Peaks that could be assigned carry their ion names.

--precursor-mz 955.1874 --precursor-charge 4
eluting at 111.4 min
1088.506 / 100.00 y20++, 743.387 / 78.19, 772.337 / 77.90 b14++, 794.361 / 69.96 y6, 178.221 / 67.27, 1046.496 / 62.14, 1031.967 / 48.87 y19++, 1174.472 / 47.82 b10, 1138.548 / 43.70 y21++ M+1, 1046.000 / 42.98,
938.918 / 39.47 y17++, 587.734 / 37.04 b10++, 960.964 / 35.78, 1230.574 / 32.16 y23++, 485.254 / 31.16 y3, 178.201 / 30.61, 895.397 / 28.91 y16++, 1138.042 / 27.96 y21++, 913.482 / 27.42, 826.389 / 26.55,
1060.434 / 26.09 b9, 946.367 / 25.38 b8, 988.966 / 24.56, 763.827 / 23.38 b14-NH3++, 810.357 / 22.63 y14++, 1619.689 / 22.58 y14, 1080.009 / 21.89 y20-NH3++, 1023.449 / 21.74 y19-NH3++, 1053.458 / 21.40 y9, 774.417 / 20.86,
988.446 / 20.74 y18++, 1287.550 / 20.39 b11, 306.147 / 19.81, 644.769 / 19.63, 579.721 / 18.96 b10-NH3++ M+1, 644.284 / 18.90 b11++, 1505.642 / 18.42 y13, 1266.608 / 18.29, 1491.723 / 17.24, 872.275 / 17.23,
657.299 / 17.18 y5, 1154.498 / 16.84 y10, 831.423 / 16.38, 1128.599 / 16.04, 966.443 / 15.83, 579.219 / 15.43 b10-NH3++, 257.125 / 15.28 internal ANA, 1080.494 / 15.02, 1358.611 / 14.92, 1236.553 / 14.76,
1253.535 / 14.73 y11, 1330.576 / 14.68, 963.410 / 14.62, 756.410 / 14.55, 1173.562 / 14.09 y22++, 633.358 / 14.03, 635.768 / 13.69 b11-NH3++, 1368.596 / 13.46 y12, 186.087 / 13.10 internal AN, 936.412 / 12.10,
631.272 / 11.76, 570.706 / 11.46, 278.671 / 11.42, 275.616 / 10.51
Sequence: GMVHDENYNNLANAVISVSGINHDVTSGDHGDYFR [confident, 99%]
Chemical formula: C162H241N49O57S; Theoretical neutral mass: 3816.7187 Da; Bond coverage: 21 of 34; Residues the ladder does not order: G1-Y8, G20-I21, S27-D29, G31-D32, Y33-R35

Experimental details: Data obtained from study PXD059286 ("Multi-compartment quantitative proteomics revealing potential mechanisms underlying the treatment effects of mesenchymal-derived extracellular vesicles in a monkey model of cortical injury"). Organism of origin: Macaca mulatta. Proteins were cut into peptides with trypsin. Precursors were fragmented using HCD; instrument: Orbitrap Fusion Lumos.